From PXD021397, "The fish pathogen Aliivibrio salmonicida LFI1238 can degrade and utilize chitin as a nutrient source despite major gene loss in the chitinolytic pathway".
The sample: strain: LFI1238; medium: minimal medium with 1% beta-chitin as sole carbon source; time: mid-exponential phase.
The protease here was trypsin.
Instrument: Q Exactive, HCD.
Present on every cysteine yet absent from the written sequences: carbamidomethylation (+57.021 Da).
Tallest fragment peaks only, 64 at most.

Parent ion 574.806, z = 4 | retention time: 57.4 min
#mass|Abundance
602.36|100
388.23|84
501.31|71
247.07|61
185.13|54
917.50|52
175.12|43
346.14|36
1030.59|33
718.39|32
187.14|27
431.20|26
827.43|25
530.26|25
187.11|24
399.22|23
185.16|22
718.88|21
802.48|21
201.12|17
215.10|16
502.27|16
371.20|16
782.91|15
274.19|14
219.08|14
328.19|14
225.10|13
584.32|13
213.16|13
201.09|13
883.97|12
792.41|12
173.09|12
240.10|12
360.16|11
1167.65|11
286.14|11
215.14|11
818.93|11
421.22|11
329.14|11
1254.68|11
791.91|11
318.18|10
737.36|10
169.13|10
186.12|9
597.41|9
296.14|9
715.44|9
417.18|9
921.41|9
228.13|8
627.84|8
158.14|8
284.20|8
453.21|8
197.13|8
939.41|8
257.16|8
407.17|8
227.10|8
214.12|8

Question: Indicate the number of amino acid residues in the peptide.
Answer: The peptide has 21 residues.

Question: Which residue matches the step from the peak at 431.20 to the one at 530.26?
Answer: gap=99.06; residue=valine (V); residue mass=99.07

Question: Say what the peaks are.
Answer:
- 602.36: y5
- 388.23: y3
- 501.31: y4
- 247.07: internal MD
- 185.13: b2
- 917.50: y8
- 175.12: y1
- 346.14: internal MDV
- 1030.59: y9
- 718.39: y13-H2O++
- 187.14: internal LT-CO
- 431.20: b4
- 827.43: y15++
- 530.26: b5
- 187.11: internal DV-CO
- 399.22: internal DVLA
- 185.16: internal VL-CO
- 718.88: y13-NH3++
- 802.48: y7
- 201.12: internal SL
- 215.10: internal DV
- 502.27: a5
- 371.20: y3-NH3
- 782.91: y14-H2O++
- 274.19: y2
- 219.08: internal MD-CO
- 328.19: internal DVL
- 225.10: internal SH
- 584.32: y10++
- 213.16: internal VL
- 201.09: internal AE
- 883.97: y16++
- 792.41: y14++ iso1
- 173.09: internal AE-CO
- 360.16: internal LMD
- 1167.65: y10
- 215.14: internal LT
- 329.14: internal AEQ
- 1254.68: y11
- 791.91: y14++
- 186.12: internal NV-CO
- 296.14: internal ASH
- 715.44: y6
- 228.13: internal IN
- 627.84: y11++
- 284.20: internal VLA
- 453.21: internal SHID
- 197.13: internal LT-H2O
- 257.16: y2-NH3
- 214.12: internal NV

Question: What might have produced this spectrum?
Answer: ALMDVLAEQASHIDSLTINVR
Probability: 0.99
Runners-up: none close

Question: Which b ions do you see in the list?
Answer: b2, b4 and b5.